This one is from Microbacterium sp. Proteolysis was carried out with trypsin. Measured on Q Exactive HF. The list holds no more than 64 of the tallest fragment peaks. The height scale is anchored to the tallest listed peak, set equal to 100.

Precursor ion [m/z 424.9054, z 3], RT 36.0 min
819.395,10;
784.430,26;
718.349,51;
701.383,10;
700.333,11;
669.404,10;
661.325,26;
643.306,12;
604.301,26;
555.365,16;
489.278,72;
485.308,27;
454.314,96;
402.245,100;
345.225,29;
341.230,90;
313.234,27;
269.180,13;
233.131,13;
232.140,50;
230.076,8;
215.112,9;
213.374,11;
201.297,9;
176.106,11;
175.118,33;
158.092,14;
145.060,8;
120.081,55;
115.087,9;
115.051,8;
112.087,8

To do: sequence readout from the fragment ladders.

The precursor is at m/z 424.9054, its charge is 3+, and its neutral mass is 1271.694 Da.

With water plus a proton (19.018) as the starting point, the y ladder from the C-terminus reads:
y1 175.118: +156.100 = R
y2 232.140: +57.022 = G
y3 345.225: +113.085 = L/I
y4 402.245: +57.020 = G
y5 489.278: +87.033 = S
y6 604.301: +115.023 = D
y7 661.325: +57.024 = G
y8 718.349: +57.024 = G
y9 819.395: +101.046 = T
Subtract the last y ion from the whole peptide (MH+): 453.31 = an unread stretch

The b ions, taken from the N-terminus, build up from a proton (1.007):
b ion 341.230: +340.223 = an unread stretch
b ion 454.314: +113.084 = L/I
b ion 555.365: +101.051 = T
b ion 669.404: +114.039 = a gap consistent with N, or G + G
b ion 784.430: +115.026 = D

Combined: <gap 340.223>LTGGDSGLGR. These steps give only the mass of each gap. Each L may be isoleucine.

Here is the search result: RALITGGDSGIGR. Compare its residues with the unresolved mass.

Gap 340.223 -> RAL (340.222)
Its calculated mass is 1271.695 Da, and the precursor gives 1271.694.

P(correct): 0.99
Assignments: 402.245 y4 | 454.314 b4 | 341.230 b3 | 489.278 y5 | 718.349 y8 | 232.140 y2 | 175.118 y1 | 345.225 y3 | 313.234 a3 | 784.430 b8 | 604.301 y6 | 661.325 y7 | 555.365 b5 | 158.092 y1-NH3 | 269.180 b5-H2O^2 | 700.333 y8-H2O | 819.395 y9 | 669.404 b7 | 215.112 y2-NH3 | 230.076 internal GGD | 145.060 internal SG | 112.087 imm(R-NH3) | 115.051 internal GG